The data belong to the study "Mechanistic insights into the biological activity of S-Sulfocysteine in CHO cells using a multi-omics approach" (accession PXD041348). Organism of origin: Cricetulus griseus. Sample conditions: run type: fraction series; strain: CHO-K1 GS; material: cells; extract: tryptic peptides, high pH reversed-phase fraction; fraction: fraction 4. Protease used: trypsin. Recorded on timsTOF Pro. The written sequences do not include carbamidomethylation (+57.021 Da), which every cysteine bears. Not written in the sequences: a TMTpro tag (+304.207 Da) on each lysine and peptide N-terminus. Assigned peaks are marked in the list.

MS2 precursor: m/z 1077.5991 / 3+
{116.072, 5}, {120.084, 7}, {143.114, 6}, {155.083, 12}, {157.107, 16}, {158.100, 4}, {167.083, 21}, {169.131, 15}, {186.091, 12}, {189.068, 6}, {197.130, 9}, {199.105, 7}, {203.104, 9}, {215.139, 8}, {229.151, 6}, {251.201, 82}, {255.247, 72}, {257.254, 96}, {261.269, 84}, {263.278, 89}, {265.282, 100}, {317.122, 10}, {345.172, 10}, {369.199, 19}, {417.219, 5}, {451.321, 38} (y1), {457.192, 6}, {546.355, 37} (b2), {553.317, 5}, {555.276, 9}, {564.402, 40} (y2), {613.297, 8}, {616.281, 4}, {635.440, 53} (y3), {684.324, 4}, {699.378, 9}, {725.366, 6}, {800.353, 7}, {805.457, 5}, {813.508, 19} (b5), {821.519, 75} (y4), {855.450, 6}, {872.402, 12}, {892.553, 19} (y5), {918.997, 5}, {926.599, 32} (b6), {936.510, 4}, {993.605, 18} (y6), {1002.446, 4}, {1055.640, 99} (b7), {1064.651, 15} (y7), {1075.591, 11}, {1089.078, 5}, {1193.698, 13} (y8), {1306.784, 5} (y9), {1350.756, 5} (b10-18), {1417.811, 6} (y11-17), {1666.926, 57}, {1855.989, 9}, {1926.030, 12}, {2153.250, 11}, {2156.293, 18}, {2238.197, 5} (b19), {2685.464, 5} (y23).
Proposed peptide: LQPGLLEPSELQ[Ammonia-loss]GM[Oxidation]GALEATAWALK (very weak)
Measured neutral mass: 3229.775 Da